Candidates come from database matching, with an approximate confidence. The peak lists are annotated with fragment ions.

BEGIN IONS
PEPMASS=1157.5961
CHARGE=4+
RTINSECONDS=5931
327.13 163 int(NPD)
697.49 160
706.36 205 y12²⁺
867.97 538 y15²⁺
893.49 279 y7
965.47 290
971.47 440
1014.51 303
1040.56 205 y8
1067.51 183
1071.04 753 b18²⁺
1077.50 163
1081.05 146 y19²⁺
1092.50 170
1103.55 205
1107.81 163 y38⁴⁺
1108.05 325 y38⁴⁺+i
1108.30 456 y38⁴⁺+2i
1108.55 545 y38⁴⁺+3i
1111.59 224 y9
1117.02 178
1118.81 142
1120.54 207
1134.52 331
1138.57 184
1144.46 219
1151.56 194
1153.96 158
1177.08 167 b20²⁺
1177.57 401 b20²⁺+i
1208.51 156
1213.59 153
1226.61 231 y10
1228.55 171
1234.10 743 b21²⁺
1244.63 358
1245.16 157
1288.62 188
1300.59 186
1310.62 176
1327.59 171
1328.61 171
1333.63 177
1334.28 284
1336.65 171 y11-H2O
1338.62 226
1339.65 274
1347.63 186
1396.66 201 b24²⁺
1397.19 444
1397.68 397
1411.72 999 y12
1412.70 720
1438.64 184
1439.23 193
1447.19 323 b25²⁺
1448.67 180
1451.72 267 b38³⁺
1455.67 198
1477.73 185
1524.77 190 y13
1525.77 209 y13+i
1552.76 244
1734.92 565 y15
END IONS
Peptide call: AKPGPQDIIERPFYDLWNPDNPLDTPLIGQDAFFLEQTKK 60%
Measured neutral mass: 4626.355 Da

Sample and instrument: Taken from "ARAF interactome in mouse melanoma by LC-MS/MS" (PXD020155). Source species: Mus musculus. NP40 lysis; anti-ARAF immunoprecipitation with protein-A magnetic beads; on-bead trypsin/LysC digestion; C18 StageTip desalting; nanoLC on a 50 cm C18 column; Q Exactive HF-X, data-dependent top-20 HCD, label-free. Sample conditions: strain: NRAS-mutated mouse melanoma cells; material: cultured melanoma cells; medium: HAM F-12 with 10% fetal bovine serum; extract: anti-ARAF immunoprecipitation, on-bead tryptic digest. Digest: trypsin. MS2 spectra: HCD, acquired on Q Exactive HF-X.